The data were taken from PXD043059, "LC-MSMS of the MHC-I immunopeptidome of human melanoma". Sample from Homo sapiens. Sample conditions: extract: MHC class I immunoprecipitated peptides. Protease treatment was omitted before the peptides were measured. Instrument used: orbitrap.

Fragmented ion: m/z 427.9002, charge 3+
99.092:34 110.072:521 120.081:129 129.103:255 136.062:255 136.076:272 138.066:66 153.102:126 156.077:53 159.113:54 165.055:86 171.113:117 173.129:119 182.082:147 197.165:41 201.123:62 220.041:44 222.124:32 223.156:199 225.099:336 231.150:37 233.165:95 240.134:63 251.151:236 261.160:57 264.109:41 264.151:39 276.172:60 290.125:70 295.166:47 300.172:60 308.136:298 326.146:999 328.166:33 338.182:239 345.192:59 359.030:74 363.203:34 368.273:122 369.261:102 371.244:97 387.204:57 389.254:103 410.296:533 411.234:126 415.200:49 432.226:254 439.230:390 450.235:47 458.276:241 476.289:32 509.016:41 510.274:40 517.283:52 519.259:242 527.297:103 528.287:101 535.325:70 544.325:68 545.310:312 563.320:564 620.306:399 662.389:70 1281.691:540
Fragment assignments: 110.072 [immonium H], 120.081 [immonium F], 136.076 [immonium Y], 182.082 [y1], 276.172 [b2], 295.166 [y2], 308.136 [internal-TSH-H2O], 326.146 [internal-TSH], 338.182 [internal-SHI], 371.244 [b3-H2O], 389.254 [b3], 432.226 [y3], 439.230 [internal-TSHI], 458.276 [b4-H2O], 476.289 [b4], 519.259 [y4], 535.325 [a5], 545.310 [b5-H2O], 563.320 [b5], 620.306 [y5], 662.389 [b6], 1281.691 [precursor]
Hits:
#1 KFISSVTSHIY (secure, 99%)
Mods: none
Precursor mass error: +1.8 ppm
Intensity explained: 59%
Bond coverage: 9 of 10
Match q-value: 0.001
From protein: Lysine-specific demethylase 4B (KDM4B, O94953)
Order taken from the database: K1-F2